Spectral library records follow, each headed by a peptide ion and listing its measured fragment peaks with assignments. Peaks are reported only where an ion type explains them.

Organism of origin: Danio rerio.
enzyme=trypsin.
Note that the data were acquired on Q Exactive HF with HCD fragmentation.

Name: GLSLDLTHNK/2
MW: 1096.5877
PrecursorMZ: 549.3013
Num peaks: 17
110.072 20 immonium H
129.103 24 y1-18
130.087 13 y1-17
143.118 100 a2
147.114 25 y1
171.113 25 b2
240.134 10 b3-18
258.146 19 b3
261.157 12 y2
398.217 12 y3
464.251 14 y8^2
499.264 14 y4
612.345 14 y5
710.354 10 y6-17
727.375 35 y6
840.453 13 y7
927.495 44 y8
Confidence in the match: very high

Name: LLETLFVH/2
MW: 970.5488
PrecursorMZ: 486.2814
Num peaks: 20
110.072 14 immonium H
120.081 14 immonium F
156.077 60 y1
199.181 100 a2
215.140 9 internal TL
227.176 32 b2
237.134 3 y2-18
243.135 6 internal LE
255.146 30 y2
261.161 3 internal LF
326.171 8 internal LET-18
344.182 11 internal LET
362.207 5 internal TLF
402.216 18 y3
491.253 6 internal ETLF
515.301 8 y4
616.348 15 y5
727.376 12 y6-18
745.389 29 y6
858.467 8 y7
Confidence in the match: very high

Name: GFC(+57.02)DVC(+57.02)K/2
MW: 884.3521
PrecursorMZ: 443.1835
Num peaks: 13
120.081 100 immonium F
129.103 65 y1-18
130.087 21 y1-17
133.043 41 immonium C(cam)
147.113 28 y1
177.103 98 a2
205.098 10 b2
307.144 41 y2
341.139 7 y5^2
375.134 15 internal C(+57.02)DV
406.213 15 y3
521.241 23 y4
681.269 60 y5
Confidence in the match: very high